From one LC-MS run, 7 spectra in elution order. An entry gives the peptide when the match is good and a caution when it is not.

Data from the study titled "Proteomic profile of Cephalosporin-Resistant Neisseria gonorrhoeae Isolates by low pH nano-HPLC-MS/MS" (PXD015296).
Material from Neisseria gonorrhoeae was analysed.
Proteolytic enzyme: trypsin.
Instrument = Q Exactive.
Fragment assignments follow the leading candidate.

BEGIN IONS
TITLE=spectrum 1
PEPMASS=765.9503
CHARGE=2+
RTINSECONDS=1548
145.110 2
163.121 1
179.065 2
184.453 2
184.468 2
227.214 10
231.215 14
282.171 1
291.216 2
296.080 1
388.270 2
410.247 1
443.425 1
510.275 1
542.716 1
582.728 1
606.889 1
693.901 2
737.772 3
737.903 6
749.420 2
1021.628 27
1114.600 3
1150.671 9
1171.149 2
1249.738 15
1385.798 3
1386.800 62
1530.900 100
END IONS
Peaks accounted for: 291.216: y1+; 388.270: y2+; 1021.628: y6+; 1150.671: y7+; 1249.738: y8+; 282.171: b1+; 510.275: b3+; 1530.900: parent+; 145.110: whole tag
Best hit: [iTRAQ4plex]-HVEPLEK[iTRAQ4plex]PK[iTRAQ4plex] + a sodium ion in place of a proton (+21.982 Da) (site open)
Reliability: 0.90

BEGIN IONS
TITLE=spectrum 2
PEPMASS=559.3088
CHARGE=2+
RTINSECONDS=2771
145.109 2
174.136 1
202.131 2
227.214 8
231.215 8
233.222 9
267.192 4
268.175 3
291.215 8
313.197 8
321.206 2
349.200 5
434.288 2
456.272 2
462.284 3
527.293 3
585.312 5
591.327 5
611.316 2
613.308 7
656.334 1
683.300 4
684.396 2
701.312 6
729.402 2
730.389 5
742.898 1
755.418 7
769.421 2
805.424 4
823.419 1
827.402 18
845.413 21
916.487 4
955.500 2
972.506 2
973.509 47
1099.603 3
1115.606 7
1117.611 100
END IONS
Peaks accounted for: 291.215: y1+; 527.293: y3+; 656.334: y4+; 769.421: y5+; 916.487: y6+; 202.131: b1+; 349.200: b2+; 462.284: b3+; 591.327: b4+; 827.402: b6+; 174.136: a1+; 321.206: a2+; 434.288: a3+; 1117.611: parent+; 145.109: whole tag
Best hit: [iTRAQ4plex]-GFIEVDK[iTRAQ4plex], carrying a sodium ion in place of a proton (+21.982 Da) at an undetermined site
Reliability: 0.90

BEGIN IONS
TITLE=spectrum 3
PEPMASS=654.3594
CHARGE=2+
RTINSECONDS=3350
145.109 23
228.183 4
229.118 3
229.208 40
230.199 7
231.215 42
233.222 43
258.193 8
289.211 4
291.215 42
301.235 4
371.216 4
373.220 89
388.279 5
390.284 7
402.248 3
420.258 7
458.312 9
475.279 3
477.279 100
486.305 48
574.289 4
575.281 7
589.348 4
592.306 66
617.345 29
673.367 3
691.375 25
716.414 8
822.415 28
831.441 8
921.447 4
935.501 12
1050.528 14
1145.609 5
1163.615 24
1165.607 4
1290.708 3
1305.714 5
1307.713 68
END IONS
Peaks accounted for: 291.215: y1+; 420.258: y2+; 477.279: y3+; 592.306: y4+; 691.375: y5+; 822.415: y6+; 935.501: y7+; 1050.528: y8+; 258.193: b1+; 373.220: b2+; 486.305: b3+; 617.345: b4+; 716.414: b5+; 831.441: b6+; 402.248: y2-H2O+; 575.281: y4-NH3+; 673.367: y5-H2O+; 230.199: a1+; 458.312: a3+; 589.348: a4+; 1307.713: parent+; 229.118: internal DI; 145.109: whole tag
Best hit: [iTRAQ4plex]-LDIMVN[Deamidated]GEK[iTRAQ4plex]
Reliability: 0.99
PTMs: an iTRAQ 4-plex tag on the N-terminus, deamidation on N6 and an iTRAQ 4-plex tag on K9

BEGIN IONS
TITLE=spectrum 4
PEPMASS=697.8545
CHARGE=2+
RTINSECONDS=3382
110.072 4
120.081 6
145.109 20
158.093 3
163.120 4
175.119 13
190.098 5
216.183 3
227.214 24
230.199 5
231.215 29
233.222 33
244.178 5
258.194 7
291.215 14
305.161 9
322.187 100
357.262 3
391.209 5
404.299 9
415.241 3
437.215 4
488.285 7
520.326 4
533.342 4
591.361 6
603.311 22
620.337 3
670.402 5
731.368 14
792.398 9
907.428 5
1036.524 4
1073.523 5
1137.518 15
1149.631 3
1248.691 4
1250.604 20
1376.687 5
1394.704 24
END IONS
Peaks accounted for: 175.119: y1+; 322.187: y2+; 437.215: y3+; 792.398: y6+; 907.428: y7+; 1137.518: y9+; 258.194: b1+; 488.285: b3+; 603.311: b4+; 731.368: b5+; 1073.523: b8+; 158.093: y1-NH3+; 305.161: y2-NH3+; 230.199: a1+; 1394.704: parent+; 120.081: imm F; 145.109: whole tag
Best hit: [iTRAQ4plex]-LTEDQLNN[Deamidated]FR
Reliability: 0.99
PTMs: an iTRAQ 4-plex tag on the N-terminus and deamidation on N8

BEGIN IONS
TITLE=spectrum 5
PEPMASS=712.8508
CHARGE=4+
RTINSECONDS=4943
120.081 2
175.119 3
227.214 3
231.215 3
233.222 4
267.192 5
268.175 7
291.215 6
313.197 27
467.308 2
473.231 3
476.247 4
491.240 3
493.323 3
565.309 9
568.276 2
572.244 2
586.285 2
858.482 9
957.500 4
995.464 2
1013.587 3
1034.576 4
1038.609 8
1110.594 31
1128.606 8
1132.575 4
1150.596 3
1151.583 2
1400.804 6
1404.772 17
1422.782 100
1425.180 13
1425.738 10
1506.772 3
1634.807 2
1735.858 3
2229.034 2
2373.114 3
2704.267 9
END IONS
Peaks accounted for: 175.119: y1+; 476.247: y4+; 957.500: y9+; 1634.807: y15+; 1735.858: y16+; 491.240: b4+; 2373.114: b21+; 473.231: b4-H2O+; 120.081: imm F
Best hit: [iTRAQ4plex]-GAMSPLENFTEGSTFRPVIGDTAER plus a sodium ion in place of a proton (+21.982 Da), site not determined
Reliability: 0.40

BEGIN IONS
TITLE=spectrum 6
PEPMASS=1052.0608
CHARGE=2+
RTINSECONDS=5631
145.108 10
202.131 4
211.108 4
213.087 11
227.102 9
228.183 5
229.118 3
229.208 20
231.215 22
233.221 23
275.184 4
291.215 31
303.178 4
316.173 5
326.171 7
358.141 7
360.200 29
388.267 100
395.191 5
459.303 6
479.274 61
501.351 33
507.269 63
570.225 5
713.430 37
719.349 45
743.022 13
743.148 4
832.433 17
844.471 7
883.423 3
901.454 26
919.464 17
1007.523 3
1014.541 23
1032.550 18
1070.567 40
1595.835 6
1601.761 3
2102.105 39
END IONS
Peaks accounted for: 291.215: y1+; 388.267: y2+; 501.351: y3+; 713.430: y5+; 844.471: y6+; 1070.567: y8+; 1595.835: y13+; 202.131: b1+; 303.178: b2+; 360.200: b3+; 507.269: b4+; 719.349: b6+; 832.433: b7+; 919.464: b8+; 1032.550: b9+; 1601.761: b14+; 901.454: b8-H2O+; 1014.541: b9-H2O+; 275.184: a2+; 479.274: a4+; 2102.105: parent+; 213.087: internal PD; 227.102: internal PE; 229.118: internal DL; 326.171: internal PDL; 358.141: internal PEM; 570.225: internal PEMPD; 145.108: whole tag
Best hit: [iTRAQ4plex]-GTGFPDLSLPEMPDLPK[iTRAQ4plex] selected as M+1
Reliability: 0.99
PTMs: an iTRAQ 4-plex tag on the N-terminus and an iTRAQ 4-plex tag on K17

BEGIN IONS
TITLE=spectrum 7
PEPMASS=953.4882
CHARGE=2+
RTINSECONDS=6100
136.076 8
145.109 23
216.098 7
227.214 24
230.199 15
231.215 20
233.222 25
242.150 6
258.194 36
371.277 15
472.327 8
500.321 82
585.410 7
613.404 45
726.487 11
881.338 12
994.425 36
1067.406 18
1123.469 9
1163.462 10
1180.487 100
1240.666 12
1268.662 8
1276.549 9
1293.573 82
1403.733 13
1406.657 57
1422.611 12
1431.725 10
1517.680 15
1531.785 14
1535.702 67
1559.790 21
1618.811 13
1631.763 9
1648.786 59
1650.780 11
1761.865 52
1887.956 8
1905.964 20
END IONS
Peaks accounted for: 1123.469: y9+; 1180.487: y10+; 1293.573: y11+; 1406.657: y12+; 1535.702: y13+; 1648.786: y14+; 258.194: b1+; 371.277: b2+; 500.321: b3+; 613.404: b4+; 726.487: b5+; 1268.662: b10+; 1431.725: b11+; 1559.790: b12+; 242.150: y2-H2O+; 1163.462: y10-NH3+; 1276.549: y11-NH3+; 1517.680: y13-H2O+; 1631.763: y14-NH3+; 230.199: a1+; 472.327: a3+; 585.410: a4+; 1240.666: a10+; 1403.733: a11+; 1531.785: a12+; 1905.964: parent+; 216.098: internal QS; 136.076: imm Y; 145.109: whole tag
Best hit: [iTRAQ4plex]-LIELIGEGNYYQSQL + a sodium ion in place of a proton (+21.982 Da) (site open)
Reliability: 0.90